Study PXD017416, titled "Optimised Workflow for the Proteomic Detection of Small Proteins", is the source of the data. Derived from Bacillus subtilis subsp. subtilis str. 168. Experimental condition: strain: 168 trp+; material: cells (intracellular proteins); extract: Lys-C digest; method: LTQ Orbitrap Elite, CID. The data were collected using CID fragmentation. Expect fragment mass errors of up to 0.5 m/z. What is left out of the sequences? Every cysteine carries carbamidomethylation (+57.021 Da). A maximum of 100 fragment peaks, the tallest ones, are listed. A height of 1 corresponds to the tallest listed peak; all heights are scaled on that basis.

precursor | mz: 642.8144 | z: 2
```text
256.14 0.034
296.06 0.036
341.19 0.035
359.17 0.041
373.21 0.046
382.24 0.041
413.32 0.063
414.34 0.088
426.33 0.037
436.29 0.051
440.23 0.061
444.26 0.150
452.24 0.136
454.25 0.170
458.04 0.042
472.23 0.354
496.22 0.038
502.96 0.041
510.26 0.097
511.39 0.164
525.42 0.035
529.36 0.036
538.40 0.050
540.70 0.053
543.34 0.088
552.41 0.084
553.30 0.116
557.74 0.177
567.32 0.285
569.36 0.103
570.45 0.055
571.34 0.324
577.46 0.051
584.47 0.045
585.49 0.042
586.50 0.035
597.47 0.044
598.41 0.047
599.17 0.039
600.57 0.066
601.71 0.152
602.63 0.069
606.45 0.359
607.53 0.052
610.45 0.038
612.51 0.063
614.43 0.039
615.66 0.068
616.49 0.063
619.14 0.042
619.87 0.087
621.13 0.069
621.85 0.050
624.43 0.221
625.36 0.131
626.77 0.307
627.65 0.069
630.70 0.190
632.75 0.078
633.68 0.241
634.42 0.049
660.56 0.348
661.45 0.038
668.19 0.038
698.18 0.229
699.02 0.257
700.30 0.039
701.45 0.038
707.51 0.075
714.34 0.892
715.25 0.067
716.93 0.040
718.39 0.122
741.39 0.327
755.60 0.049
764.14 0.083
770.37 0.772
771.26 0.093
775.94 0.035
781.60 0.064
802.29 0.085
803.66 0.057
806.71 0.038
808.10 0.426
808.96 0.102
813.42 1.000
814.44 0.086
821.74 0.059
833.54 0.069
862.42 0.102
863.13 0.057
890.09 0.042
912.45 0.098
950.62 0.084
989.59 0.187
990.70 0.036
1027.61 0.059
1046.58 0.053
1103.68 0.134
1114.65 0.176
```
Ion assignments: 296.06 y3 +GGY; 452.24 y4 +R; 567.32 y5 +D; 714.34 y6 +F; 813.42 y7 +V; 912.45 y8 +V; 1027.61 y9 +D; 1114.65 y10 +S; 557.74 y10++; 373.21 b4; 472.23 b5 +V; 571.34 b6 +V; 718.39 b7 +F; 833.54 b8 +D; 989.59 b9 +R; 1046.58 b10 +G; 1103.68 b11 +G; 552.41 b11++; 454.25 b5-H2O; 553.30 b6-H2O; 700.30 b7-H2O; 444.26 a5; 543.34 a6 or b11-H2O++; 633.68 parent-H2O++; 715.25 y6 isotope; 814.44 y7 isotope; 990.70 b9 isotope
Plausible peptides:
- GISDVVFDRGGY	99%
Modifications: none
Chemical formula: C57H85N15O19
Monoisotopic mass: 1283.6146 Da
Precursor mass error: -0.3 ppm
Matched intensity: 42%
Bonds covered: 10 of 11
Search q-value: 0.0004
From protein: Large ribosomal subunit protein uL18 (rplR, P46899)
Position in protein: 89-100
Organism: Bacillus subtilis
Stretches of unproven order: G1-I2